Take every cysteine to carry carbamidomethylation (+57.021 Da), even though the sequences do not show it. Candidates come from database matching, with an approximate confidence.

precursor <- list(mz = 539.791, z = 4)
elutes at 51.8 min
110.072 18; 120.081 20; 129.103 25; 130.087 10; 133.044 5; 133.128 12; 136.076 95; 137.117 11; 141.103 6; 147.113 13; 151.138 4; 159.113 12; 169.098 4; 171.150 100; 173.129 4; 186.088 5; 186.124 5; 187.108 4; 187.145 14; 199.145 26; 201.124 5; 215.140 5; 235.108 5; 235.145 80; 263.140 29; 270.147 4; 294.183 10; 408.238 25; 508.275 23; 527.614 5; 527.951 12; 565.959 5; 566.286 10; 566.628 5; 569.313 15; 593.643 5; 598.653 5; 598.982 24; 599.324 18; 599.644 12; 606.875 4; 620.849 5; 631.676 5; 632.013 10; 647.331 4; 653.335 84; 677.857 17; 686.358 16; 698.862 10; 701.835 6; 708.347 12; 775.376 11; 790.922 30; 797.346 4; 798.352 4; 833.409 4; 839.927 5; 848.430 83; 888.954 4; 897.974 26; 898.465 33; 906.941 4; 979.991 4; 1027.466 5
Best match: VVYVDGKEEIRKEWMFK (confidence 0.99)
Modifications: none
Matched intensity: 65%
Bonds covered: 8 of 16
Protein's organism: Homo sapiens
Measured neutral mass: 2155.135 Da
Residues the ladder does not order: G6-E9, I10-M15
Assignments:
- y1, 147.113
- y2, 294.183
- y8^2+, 569.313
- y12^2+, 790.922
- y12^3+, 527.614
- y13^2+, 848.430
- y13^3+, 565.959
- y14^2+, 897.974
- y14^3+, 598.982
- y15^3+, 653.335
- y16^3+, 686.358
- b2, 199.145
- y1-H2O, 129.103
- y1-NH3, 130.087
- y13-NH3^2+, 839.927
- y14-H2O^2+, 888.954
- a2, 171.150
- internal GK, 186.124
- internal VY-CO, 235.145
- internal VY, 263.140
- immonium F, 120.081
- immonium Y, 136.076

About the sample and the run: In terms of species, the sample is from Homo sapiens. Recorded for this sample: extract: whole proteome; method: triplex SILAC (light/medium/heavy), basic reversed-phase fractionation, Q Exactive; silac mix: light DMSO, medium lenalidomide 1 uM, heavy lenalidomide 10 uM; fraction: 13. Proteolytic enzyme: trypsin. The data were collected using HCD fragmentation.